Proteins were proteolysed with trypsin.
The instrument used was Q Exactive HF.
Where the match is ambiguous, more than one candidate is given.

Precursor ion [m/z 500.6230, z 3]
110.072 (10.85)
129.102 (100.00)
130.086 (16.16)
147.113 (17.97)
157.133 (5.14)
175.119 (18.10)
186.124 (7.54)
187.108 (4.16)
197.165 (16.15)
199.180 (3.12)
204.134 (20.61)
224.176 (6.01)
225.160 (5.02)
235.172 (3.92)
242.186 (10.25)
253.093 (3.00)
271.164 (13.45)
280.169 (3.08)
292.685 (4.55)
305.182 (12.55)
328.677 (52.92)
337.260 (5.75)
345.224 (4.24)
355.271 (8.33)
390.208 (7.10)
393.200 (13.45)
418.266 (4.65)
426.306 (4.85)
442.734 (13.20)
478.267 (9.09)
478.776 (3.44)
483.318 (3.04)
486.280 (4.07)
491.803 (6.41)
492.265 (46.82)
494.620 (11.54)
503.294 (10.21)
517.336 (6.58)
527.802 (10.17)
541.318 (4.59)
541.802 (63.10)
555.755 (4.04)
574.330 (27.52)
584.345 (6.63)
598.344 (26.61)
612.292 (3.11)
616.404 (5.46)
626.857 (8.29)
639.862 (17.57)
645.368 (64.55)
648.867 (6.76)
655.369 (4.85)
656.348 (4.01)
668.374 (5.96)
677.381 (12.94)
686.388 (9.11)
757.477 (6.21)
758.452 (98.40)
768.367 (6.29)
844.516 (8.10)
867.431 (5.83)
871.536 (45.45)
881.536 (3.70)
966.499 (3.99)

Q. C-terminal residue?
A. Lysine (K).

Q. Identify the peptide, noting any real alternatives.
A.
#1 IRRDDEVVVLTGK 99%

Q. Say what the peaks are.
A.
* 129.102 = y(1)-H2O
* 130.086 = y(1)-NH3
* 147.113 = y(1)
* 186.124 = y(2)-H2O
* 187.108 = y(2)-NH3
* 204.134 = y(2)
* 271.164 = b(4)²⁺
* 305.182 = y(3)
* 328.677 = b(5)²⁺
* 393.200 = b(6)²⁺
* 418.266 = y(4)
* 442.734 = b(7)²⁺
* 492.265 = b(8)²⁺
* 494.620 = p-H2O³⁺
* 517.336 = y(5)
* 541.318 = b(4)
* 541.802 = b(9)²⁺
* 598.344 = b(10)²⁺
* 616.404 = y(6)
* 639.862 = b(11)-H2O²⁺
* 648.867 = b(11)²⁺
* 656.348 = b(5)
* 668.374 = b(12)-H2O²⁺
* 677.381 = b(12)²⁺
* 768.367 = b(6)-NH3
* 844.516 = y(8)
* 867.431 = b(7)-NH3
* 966.499 = b(8)-NH3

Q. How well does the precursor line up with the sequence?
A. Error in ppm: +0.3 (calculated m/z 500.6229).

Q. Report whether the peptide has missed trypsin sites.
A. The number of missed sites is 2: after R2 and R3.

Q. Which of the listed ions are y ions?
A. y1, y2, y3, y4, y5, y6 and y8.

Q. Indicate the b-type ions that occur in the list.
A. b4, b5, b6, b7, b8, b9, b10, b11 and b12.